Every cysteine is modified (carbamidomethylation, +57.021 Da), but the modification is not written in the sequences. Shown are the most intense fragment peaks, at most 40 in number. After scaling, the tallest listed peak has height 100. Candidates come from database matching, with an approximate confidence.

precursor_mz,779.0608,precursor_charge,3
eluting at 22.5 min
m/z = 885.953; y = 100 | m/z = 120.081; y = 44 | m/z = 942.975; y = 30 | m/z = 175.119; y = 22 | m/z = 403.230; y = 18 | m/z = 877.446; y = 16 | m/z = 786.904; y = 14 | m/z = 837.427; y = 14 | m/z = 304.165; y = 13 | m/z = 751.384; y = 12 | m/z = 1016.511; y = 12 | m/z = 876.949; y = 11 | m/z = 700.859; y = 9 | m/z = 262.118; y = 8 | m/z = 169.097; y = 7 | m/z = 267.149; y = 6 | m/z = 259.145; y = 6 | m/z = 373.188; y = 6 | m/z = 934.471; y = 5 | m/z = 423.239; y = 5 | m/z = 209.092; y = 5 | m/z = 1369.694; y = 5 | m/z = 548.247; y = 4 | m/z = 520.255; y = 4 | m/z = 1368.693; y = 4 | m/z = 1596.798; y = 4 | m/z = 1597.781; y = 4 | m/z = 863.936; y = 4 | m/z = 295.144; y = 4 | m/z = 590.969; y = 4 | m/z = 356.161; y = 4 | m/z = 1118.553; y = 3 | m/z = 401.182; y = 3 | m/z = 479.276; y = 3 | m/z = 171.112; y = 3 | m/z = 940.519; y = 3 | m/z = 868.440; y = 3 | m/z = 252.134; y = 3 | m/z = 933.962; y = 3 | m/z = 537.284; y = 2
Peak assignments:
| m/z | ion |
|---|---|
| 885.953 | y16++ |
| 120.081 | immonium F |
| 942.975 | y17++ |
| 175.119 | y1 |
| 403.230 | y3 |
| 877.446 | y16-NH3++ |
| 786.904 | y14++ |
| 837.427 | y15++ |
| 304.165 | b3 |
| 751.384 | y13++ |
| 1016.511 | y18++ |
| 876.949 | y16-H2O++ |
| 700.859 | y12++ |
| 262.118 | FN internal |
| 267.149 | FF-CO internal |
| 934.471 | y17-H2O++ isotope |
| 548.247 | b5-NH3 |
| 295.144 | FF internal |
| 1118.553 | y20++ |
| 479.276 | y8++ |
| 171.112 | GL internal |
| 940.519 | y8-NH3 |
| 933.962 | y17-H2O++ |
Matches:
#1 VGFFNPTATGQEEGLRLDLDR	almost certain, 99%
Mods: none | Molecular formula: C102H159N29O34 | Precursor mass error: +0.1 ppm | Matched intensity: 83% | Cleavages seen: 11 of 20 | Residues whose order the peaks leave open: G2-F3, G10-E13, G14-D18, L19-D20

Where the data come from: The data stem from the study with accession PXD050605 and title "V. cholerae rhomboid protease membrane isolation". Taxonomy: Vibrio cholerae O1 biovar El Tor str. N16961. The sample: strain: N16961; material: membrane fraction; fraction: gel band 10. Enzyme used for proteolysis: trypsin. Mass spectrometer used: Orbitrap Fusion Lumos.